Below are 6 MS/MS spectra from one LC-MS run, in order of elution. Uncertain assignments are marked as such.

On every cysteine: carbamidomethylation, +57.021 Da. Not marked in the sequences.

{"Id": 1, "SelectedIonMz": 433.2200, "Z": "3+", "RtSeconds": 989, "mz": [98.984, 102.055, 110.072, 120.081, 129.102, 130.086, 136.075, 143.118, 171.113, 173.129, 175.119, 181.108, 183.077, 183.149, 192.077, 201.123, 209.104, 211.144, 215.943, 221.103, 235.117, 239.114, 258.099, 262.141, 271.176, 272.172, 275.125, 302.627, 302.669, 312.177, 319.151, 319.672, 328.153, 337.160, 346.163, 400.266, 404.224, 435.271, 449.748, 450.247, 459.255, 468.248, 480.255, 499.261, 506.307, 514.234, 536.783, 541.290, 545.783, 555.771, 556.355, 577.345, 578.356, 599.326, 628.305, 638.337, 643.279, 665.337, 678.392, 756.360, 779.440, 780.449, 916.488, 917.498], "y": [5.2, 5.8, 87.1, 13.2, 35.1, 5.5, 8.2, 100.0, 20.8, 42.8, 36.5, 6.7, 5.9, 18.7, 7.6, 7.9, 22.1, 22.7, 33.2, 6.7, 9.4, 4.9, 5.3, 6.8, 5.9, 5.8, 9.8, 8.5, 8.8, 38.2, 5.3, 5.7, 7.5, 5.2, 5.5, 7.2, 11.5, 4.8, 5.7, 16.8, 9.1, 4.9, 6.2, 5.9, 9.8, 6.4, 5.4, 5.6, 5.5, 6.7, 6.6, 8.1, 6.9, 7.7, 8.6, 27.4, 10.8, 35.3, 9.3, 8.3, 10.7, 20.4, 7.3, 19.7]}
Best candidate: GLQDKIESDHR, probability 65%
Peak annotations:
mz,ion
102.055,imm(E)
110.072,imm(H)
143.118,a2
171.113,b2
175.119,y1
271.176,a3
312.177,y2
514.234,y4
555.771,y9-NH3++
643.279,y5
756.360,y6
Another precursor seems to contribute: AVAHHTTAAFIR (3+), giving y3 435.271, y4 506.307, y5 577.345, y6 678.392, y7 779.440

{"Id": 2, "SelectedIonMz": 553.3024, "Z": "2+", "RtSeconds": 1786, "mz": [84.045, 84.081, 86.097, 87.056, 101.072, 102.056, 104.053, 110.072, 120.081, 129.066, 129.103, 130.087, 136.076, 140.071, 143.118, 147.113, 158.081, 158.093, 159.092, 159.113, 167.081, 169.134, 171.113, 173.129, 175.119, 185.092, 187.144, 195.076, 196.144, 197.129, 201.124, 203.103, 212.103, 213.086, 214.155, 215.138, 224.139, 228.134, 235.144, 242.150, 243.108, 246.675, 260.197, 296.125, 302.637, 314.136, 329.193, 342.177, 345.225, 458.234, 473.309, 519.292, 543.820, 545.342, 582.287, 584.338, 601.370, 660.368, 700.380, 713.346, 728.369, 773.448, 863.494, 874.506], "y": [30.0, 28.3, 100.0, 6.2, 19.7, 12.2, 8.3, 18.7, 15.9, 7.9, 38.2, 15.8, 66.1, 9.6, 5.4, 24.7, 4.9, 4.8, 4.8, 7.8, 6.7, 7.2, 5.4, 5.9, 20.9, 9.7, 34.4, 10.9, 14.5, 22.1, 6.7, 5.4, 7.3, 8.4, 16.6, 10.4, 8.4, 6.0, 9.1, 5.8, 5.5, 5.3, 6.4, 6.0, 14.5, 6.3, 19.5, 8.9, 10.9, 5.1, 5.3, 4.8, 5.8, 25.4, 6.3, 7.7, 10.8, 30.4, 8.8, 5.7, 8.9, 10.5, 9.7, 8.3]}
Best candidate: ETTLDSLGIR picked at isotope +1, probability 90%
Molecular formula: C46H81N13O18 | Monoisotopic mass: 1103.5823 Da | Bond coverage: 6 of 9
Peak annotations:
mz,ion
84.045,imm(E-H2O)
86.097,imm(L/I)
102.056,a1
158.093,y1-NH3
175.119,y1
203.103,a2
213.086,b2-H2O
314.136,b3-H2O
345.225,y3
545.342,y5
660.368,y6
773.448,y7
874.506,y8

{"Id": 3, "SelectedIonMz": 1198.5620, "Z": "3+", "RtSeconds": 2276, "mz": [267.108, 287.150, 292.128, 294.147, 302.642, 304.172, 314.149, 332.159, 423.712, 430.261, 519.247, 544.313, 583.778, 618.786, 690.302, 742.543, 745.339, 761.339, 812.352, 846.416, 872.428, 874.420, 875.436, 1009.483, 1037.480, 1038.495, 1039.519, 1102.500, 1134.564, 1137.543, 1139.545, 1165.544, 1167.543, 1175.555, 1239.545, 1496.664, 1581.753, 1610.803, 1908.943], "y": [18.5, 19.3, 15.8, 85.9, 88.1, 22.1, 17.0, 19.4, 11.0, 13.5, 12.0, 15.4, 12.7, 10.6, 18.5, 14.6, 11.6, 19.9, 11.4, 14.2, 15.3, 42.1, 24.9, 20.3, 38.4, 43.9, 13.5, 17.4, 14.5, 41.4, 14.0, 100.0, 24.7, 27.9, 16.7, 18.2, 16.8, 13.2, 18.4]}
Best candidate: no confident match

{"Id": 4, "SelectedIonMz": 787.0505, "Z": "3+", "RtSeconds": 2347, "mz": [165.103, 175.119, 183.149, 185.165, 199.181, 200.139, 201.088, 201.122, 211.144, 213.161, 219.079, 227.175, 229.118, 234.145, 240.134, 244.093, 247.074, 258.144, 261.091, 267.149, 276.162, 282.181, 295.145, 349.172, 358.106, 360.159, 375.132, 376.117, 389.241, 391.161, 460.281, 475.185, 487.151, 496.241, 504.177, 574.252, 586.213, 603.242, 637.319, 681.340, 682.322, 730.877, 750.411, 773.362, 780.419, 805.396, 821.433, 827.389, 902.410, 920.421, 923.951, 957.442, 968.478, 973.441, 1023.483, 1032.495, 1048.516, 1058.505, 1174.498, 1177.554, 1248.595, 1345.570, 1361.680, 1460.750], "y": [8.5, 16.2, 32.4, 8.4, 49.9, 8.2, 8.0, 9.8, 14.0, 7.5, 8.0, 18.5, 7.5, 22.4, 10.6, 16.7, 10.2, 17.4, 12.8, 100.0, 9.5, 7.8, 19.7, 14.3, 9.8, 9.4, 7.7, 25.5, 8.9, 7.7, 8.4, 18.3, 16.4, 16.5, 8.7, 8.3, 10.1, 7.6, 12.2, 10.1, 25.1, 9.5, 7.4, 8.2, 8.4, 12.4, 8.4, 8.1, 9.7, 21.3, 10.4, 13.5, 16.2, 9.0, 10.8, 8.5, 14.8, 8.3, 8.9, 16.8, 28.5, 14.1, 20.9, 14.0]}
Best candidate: unknown
Some peaks fit a peptide that may have been co-isolated: FFQDMEVVLAEKDSEEALEK (3+), giving b2 295.145, y3 389.241, y7 805.396, y8 920.421, y9 1048.516, y10 1177.554, y11 1248.595, y12 1361.680, y13 1460.750

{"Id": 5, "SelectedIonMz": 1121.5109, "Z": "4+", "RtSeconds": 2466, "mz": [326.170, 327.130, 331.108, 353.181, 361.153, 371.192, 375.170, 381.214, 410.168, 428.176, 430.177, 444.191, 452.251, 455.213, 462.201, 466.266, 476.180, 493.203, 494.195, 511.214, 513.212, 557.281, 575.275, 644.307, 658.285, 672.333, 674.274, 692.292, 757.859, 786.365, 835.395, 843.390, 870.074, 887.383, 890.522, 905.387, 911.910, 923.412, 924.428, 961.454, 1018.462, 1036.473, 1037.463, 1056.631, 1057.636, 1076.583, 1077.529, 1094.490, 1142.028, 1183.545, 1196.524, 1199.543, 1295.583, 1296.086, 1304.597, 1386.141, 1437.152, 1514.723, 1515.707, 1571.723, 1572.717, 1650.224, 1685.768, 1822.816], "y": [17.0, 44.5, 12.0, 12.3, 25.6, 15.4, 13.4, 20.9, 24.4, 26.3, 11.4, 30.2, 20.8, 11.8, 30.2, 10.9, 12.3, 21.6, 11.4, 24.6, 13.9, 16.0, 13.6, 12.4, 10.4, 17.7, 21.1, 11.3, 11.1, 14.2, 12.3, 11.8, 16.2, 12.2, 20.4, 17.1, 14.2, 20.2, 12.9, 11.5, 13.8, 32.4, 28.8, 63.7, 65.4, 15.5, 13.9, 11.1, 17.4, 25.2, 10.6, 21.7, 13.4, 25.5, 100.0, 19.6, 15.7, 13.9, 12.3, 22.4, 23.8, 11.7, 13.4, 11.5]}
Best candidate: unknown

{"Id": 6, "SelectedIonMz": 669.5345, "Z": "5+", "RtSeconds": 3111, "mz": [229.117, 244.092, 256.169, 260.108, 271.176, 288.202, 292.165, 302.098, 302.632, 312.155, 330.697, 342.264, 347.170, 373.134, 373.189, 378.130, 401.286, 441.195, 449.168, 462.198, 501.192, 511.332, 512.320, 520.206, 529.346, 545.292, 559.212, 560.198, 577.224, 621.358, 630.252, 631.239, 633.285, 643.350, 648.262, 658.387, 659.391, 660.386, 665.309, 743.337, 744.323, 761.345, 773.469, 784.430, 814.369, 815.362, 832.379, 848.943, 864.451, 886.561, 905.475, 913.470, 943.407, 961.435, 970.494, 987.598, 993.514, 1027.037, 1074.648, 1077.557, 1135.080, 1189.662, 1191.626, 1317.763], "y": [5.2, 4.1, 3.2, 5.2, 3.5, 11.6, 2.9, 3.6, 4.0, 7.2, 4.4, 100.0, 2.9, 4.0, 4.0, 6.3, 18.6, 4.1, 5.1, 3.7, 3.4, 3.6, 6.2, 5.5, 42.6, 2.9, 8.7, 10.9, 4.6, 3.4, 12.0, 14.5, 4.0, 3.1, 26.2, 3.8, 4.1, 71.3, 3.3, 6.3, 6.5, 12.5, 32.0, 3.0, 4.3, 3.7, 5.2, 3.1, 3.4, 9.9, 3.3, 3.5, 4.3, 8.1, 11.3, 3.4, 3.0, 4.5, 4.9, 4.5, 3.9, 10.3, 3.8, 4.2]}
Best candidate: none found

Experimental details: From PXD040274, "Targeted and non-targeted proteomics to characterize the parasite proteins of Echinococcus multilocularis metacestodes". The sample was taken from Echinococcus multilocularis. Vesicle tissue lysed in 8 M urea, reduced, alkylated, short SDS-PAGE, lane cut into five slices, in-gel trypsin digestion; nanoLC C18 40-min gradient on Q Exactive, data-dependent top-10 label-free acquisition. Experimental condition: material: metacestode vesicle tissue; method: nanoLC C18, Q Exactive, data-dependent label-free. Protease used: trypsin. Spectra were acquired by HCD fragmentation.